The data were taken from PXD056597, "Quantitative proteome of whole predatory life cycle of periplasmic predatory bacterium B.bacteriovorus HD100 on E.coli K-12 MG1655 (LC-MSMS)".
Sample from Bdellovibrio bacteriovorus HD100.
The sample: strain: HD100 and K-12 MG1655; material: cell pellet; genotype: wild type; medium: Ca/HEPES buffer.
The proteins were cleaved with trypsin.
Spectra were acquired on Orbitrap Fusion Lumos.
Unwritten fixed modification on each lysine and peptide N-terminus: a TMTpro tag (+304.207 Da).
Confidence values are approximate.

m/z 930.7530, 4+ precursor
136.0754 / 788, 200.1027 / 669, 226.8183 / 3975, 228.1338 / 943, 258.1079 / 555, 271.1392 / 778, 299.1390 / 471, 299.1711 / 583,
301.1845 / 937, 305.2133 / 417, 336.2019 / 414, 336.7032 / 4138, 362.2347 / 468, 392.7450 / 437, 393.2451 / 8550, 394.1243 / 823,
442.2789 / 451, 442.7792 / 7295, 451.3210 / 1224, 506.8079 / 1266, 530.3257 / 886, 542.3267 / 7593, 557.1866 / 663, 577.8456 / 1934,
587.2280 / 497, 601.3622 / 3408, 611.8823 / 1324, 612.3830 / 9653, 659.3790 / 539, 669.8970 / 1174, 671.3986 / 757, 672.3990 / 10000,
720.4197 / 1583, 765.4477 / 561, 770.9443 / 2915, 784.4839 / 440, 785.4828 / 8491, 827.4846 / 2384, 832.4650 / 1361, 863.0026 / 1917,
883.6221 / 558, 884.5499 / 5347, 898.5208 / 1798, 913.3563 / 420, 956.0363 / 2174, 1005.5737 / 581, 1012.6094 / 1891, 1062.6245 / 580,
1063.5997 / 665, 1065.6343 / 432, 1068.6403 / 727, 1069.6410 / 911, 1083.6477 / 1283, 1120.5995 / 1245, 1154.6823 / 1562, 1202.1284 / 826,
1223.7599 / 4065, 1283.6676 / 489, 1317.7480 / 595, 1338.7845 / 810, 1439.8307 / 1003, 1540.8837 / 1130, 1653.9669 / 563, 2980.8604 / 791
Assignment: GPAAALVQAAYYDDVDAALTTDPNEKK, confident
Modifications: only the fixed ones; Formula: C147[13C]21H266N34[15N]6O53; Calculated mass: 3718.9876 Da; Mass error: -1.3 ppm; Explained intensity: 62%; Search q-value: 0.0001; Precursor neutral mass: 3718.983 Da; Stretches of unproven order: P2-A3, P23-E25
Peak assignments:
136.0754 / 788 immonium Y, 200.1027 / 669 QA internal, 226.8183 / 3975 none, 228.1338 / 943 VQ internal, 258.1079 / 555 DAA internal, 271.1392 / 778 QAA internal, 299.1390 / 471 none, 299.1711 / 583 VQA internal,
301.1845 / 937 none, 305.2133 / 417 tag ion, 336.2019 / 414 none, 336.7032 / 4138 none, 362.2347 / 468 b_1, 392.7450 / 437 none, 393.2451 / 8550 none, 394.1243 / 823 YDD internal,
442.2789 / 451 none, 442.7792 / 7295 none, 451.3210 / 1224 y_1, 506.8079 / 1266 none, 530.3257 / 886 b_3, 542.3267 / 7593 none, 557.1866 / 663 YYDD internal, 577.8456 / 1934 none,
587.2280 / 497 none, 601.3622 / 3408 b_4, 611.8823 / 1324 none, 612.3830 / 9653 y_5^2, 659.3790 / 539 none, 669.8970 / 1174 y_6^2, 671.3986 / 757 none, 672.3990 / 10000 b_5,
720.4197 / 1583 y_7^2, 765.4477 / 561 none, 770.9443 / 2915 y_8^2, 784.4839 / 440 none, 785.4828 / 8491 b_6, 827.4846 / 2384 y_9^2, 832.4650 / 1361 none, 863.0026 / 1917 y_10^2,
883.6221 / 558 y_2, 884.5499 / 5347 b_7, 898.5208 / 1798 y_11^2, 913.3563 / 420 none, 956.0363 / 2174 y_12^2, 1005.5737 / 581 y_13^2, 1012.6094 / 1891 b_8, 1062.6245 / 580 none,
1063.5997 / 665 none, 1065.6343 / 432 b_9-H2O, 1068.6403 / 727 none, 1069.6410 / 911 none, 1083.6477 / 1283 b_9, 1120.5995 / 1245 y_15^2, 1154.6823 / 1562 b_10, 1202.1284 / 826 y_16^2,
1223.7599 / 4065 y_5, 1283.6676 / 489 y_17^2, 1317.7480 / 595 b_11, 1338.7845 / 810 y_6, 1439.8307 / 1003 y_7, 1540.8837 / 1130 y_8, 1653.9669 / 563 y_9, 2980.8604 / 791 none